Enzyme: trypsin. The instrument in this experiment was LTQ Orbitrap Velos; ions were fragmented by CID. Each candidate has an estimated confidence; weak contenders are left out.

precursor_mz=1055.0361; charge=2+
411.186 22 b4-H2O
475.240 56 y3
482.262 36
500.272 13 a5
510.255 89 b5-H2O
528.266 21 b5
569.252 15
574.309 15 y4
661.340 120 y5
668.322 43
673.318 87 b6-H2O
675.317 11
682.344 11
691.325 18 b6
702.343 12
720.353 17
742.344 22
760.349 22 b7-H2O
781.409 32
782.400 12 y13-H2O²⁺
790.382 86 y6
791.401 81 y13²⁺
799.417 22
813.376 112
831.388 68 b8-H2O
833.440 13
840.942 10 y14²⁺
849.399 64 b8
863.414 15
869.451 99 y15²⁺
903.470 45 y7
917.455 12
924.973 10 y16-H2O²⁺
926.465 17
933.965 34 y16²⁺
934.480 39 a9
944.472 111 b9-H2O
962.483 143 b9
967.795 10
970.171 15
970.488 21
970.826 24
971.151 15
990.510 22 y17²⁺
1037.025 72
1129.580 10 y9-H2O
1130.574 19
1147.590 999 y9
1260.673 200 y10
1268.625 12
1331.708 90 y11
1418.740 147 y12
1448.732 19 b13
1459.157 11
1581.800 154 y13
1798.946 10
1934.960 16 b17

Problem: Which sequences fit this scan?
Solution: ELEGVYSALPFLQ(+0.98)SVYHR
Estimated confidence: 99%

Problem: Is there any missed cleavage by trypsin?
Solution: No missed cleavages.

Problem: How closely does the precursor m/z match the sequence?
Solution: Compared with the calculated m/z (1055.0362), the error amounts to -0.1 ppm.

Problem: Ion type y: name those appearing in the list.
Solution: y3, y4, y5, y6, y7, y9, y10, y11, y12, y13, y14, y15, y16 and y17.

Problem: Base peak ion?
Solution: The peak at m/z 1147.590 is y9: the last 9 residues (PFLQSVYHR), charge 1+.